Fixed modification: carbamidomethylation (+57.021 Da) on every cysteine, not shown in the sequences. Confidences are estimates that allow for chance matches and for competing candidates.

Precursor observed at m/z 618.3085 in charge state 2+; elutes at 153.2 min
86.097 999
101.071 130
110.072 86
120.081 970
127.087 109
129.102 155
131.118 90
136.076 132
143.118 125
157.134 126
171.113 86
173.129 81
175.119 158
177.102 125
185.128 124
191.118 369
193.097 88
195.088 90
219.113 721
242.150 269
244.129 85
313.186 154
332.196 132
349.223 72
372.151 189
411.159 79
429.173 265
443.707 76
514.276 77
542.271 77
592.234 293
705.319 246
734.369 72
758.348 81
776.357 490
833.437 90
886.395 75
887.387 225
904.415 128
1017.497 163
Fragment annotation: 372.151 -> y3 +HSE | 429.173 -> y4 +G | 592.234 -> y5 +Y | 705.319 -> y6 +L | 776.357 -> y7 +A | 904.415 -> y8 +Q | 1017.497 -> y9 +L | 219.113 -> b2 +FA | 332.196 -> b3 +L | 411.159 -> y4-H2O | 758.348 -> y7-H2O | 887.387 -> y8-NH3 | 443.707 -> y8-H2O²⁺ | 191.118 -> a2 | 157.134 -> int AL-CO | 185.128 -> int AL | 195.088 -> int GH | 242.150 -> int LQ | 313.186 -> int ALQ | 86.097 -> immonium L/I | 101.071 -> immonium Q | 110.072 -> immonium H | 120.081 -> immonium F | 136.076 -> immonium Y
Match: FALQALYGHSE
Estimated probability: 99%
Not ruled out: none in contention
Error: +3.4 ppm
Explained intensity: 81%

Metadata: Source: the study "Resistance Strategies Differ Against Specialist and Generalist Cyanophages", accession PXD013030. Experimental condition: organism: Synechococcus; treatment: cyanophage infection. enzyme=trypsin. Fragmentation: HCD; instrument: Q Exactive.